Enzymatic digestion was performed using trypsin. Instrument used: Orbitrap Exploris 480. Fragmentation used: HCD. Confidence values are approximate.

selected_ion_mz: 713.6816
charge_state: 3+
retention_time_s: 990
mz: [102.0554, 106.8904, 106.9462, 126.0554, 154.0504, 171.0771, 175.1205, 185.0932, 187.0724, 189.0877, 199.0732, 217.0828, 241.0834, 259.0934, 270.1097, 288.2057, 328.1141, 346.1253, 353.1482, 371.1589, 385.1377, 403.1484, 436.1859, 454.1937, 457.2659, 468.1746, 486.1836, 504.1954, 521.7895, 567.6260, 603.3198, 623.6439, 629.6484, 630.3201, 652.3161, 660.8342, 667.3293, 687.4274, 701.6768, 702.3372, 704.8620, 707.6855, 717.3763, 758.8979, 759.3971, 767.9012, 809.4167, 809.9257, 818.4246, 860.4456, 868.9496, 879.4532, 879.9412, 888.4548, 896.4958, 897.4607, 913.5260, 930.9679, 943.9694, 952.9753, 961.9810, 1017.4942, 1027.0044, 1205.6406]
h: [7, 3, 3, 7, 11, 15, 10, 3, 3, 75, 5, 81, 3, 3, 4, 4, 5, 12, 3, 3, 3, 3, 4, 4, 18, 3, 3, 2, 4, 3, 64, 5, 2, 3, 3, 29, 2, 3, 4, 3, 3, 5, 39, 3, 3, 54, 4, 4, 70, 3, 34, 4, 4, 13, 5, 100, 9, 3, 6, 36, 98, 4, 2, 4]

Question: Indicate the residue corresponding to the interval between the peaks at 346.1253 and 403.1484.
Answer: The gap comes to 57.0231. The residue that fits is glycine (G), residue mass 57.0215.

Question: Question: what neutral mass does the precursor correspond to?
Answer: 2138.023 Da, calculated as (m/z − 1.00728) × 3.

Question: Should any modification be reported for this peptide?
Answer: No.

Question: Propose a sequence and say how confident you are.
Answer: SEEGTTTLDYEPEEVKRR
Chance of being right: 99%

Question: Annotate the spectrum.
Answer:
* 102.0554 = imm E
* 175.1205 = y1
* 187.0724 = internal-EG
* 189.0877 = a2
* 199.0732 = b2-H2O
* 217.0828 = b2
* 241.0834 = internal-EE-H2O
* 259.0934 = internal-EE
* 328.1141 = b3-H2O
* 346.1253 = b3
* 385.1377 = b4-H2O
* 403.1484 = b4
* 457.2659 = y7^2+
* 486.1836 = b5-H2O
* 504.1954 = b5
* 521.7895 = y8^2+
* 603.3198 = y9^2+
* 652.3161 = y10-NH3^2+
* 660.8342 = y10^2+
* 687.4274 = y5
* 717.3763 = y11^2+
* 758.8979 = y12-H2O^2+
* 759.3971 = y12-H2O^2+ 13C
* 767.9012 = y12^2+
* 809.4167 = y13-H2O^2+
* 809.9257 = y13-H2O^2+ 13C
* 818.4246 = y13^2+
* 868.9496 = y14^2+
* 888.4548 = y15-H2O^2+
* 896.4958 = y7-NH3
* 897.4607 = y15^2+
* 913.5260 = y7
* 952.9753 = y16-H2O^2+
* 961.9810 = y16^2+
* 1017.4942 = y17-H2O^2+
* 1205.6406 = y9

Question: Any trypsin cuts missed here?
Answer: 2, after K16 and R17.